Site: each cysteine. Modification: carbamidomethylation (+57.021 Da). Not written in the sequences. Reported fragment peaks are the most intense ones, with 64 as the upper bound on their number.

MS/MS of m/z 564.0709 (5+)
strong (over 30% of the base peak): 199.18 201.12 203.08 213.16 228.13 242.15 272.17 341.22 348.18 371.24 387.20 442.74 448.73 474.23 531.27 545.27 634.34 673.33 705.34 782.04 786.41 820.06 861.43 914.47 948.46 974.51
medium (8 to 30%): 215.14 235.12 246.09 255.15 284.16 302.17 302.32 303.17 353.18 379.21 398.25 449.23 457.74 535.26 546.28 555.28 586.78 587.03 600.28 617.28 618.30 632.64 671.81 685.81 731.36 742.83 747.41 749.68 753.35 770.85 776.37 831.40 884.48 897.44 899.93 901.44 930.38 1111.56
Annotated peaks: y2 (272.17), y3 (371.24), y4 (531.27), y5 (618.30), y6 (705.34), y6++ (353.18), y8 (861.43), y9 (974.51), y10 (1111.56), y16++ (831.40), y17++ (899.93), y17+++ (600.28), y18++ (948.46), y18+++ (632.64), y21+++ (749.68), y22+++ (782.04), y23+++ (820.06), b3 (228.13), y2-NH3 (255.15), int(QHI) (379.21)
Sequences that fit:
- GVAMNPVDHPHGGGNHQHIGVSSCVPR - 0.99
Formula: C117H182N42O36S2 | Mass error: +1.3 ppm | Neutral mass: 2815.318 Da

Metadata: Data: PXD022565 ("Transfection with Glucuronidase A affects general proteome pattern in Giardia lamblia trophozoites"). Sample from Giardia duodenalis assemblage B. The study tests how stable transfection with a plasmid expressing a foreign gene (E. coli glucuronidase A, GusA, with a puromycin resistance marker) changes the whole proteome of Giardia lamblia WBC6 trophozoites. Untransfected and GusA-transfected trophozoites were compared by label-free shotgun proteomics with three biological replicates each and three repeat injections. Sample conditions: strain: WBC6; material: trophozoites; genotype: wild type (untransfected); medium: modified TYI-S-33. Protein cleavage by trypsin. Acquisition details: instrument Q Exactive HF, fragmentation HCD.